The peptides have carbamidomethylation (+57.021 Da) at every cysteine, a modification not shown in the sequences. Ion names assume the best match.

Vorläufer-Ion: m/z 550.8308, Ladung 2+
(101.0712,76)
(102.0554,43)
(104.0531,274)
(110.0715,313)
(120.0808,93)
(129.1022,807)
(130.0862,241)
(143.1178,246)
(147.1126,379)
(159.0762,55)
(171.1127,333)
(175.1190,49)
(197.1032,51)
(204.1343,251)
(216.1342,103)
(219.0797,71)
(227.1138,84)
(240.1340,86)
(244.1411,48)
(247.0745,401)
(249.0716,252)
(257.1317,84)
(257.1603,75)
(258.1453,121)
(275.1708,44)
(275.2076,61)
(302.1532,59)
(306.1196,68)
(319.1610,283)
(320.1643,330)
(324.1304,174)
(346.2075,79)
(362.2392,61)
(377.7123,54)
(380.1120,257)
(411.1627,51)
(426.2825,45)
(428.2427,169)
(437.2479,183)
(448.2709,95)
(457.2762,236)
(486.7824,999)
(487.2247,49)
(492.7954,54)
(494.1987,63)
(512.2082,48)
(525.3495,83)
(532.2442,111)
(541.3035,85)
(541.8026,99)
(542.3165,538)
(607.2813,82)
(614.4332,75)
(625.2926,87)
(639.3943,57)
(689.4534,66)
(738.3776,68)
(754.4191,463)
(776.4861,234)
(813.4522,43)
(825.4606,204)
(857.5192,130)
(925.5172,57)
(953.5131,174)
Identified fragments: y1 +K = 147.1126, y5 = 614.4332, y7 +NE = 857.5192, b2 +SR = 244.1411, b4 +NE = 487.2247, b7(2+) +VLR = 428.2427, y1-18 = 129.1022, y1-17 = 130.0862, b2-17 = 227.1138, precursor-17(2+) = 542.3165, imm. E = 102.0554
Matches:
  SRNEVLRVK (0.95)
Modifications: none
Molecular formula: C46H85N17O14
Calculated mass: 1099.6462 Da
Error: +0.8 ppm
Explained intensity: 24%
Backbone bonds with an ion: 4 of 8
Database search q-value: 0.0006
Species: Homo sapiens
Observed mass: 1099.647 Da
Another precursor seems to contribute: DAHSTLLSKK [z=2] - y2 = 275.2076, b3 = 324.1304, y3 = 362.2392, b4 = 411.1627, b5 = 512.2082, b6 = 625.2926, y6 = 689.4534, b7 = 738.3776, y7 = 776.4861

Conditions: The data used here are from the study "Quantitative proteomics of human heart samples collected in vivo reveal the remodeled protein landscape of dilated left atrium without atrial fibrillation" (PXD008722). The sample derives from Homo sapiens. The digesting enzyme was trypsin. Mass spectrometer: Q Exactive. Fragmentation method: HCD.